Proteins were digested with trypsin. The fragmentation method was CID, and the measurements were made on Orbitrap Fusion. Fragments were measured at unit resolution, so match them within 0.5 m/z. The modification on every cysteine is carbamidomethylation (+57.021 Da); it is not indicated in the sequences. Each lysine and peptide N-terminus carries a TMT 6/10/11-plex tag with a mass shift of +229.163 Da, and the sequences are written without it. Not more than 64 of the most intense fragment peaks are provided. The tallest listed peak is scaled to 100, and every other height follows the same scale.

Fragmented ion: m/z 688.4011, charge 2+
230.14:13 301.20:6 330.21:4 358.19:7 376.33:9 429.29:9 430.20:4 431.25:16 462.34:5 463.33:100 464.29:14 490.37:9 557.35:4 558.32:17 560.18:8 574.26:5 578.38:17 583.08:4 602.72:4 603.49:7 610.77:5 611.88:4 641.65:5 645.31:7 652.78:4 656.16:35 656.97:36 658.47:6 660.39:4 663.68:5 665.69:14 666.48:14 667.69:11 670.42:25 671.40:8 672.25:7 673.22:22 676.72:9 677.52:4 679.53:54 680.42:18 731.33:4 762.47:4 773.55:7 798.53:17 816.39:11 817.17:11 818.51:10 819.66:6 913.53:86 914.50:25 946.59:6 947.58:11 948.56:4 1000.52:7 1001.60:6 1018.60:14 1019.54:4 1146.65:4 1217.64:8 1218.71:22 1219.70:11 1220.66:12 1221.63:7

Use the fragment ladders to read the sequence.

The precursor m/z of 688.4011 at charge 2+ translates to a neutral mass of 1374.788 Da.

y series | from C-terminus | start H2O + H+ (19.018):
y1 376.33: +357.31 = K(+229.16)
y2 490.37: +114.04 = N
y3 603.49: +113.12 = L/I
y5 818.51: +215.02 = possibly N + T, or Q + S (order not shown)
y6 947.58: +129.07 = E
y7 1018.60: +71.02 = A
MH+ minus the last y ion: 357.19 = Q with the terminal +229.16

b ions, from the N-terminus, starting at a proton (1.007):
b2 429.29: +428.28 = possibly A + Q, after taking off the terminal +229.16 (order not shown)
b3 558.32: +129.03 = E
b4 645.31: +86.99 = S
b5 773.55: +128.24 = Q
MH+ less water exceeds the last b ion by 584.23, corresponding to a stretch that the mass alone does not identify

Peptide: QAESQINK | calculated mass: 1374.787 Da. Note that the steps do not separate L from I.

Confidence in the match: high
Annotation:
| m/z | ion |
|---|---|
| 679.53 | precursor-H2O++ |
| 558.32 | b3 |
| 1018.60 | y7 |
| 947.58 | y6 |
| 818.51 | y5 |
| 376.33 | y1 |
| 490.37 | y2 |
| 429.29 | b2 |
| 645.31 | b4 |
| 603.49 | y3 |
| 773.55 | b5 |
| 819.66 | y5 M+1 |
| 1019.54 | y7 M+1 |
| 330.21 | a1 |
| 948.56 | y6 M+1 |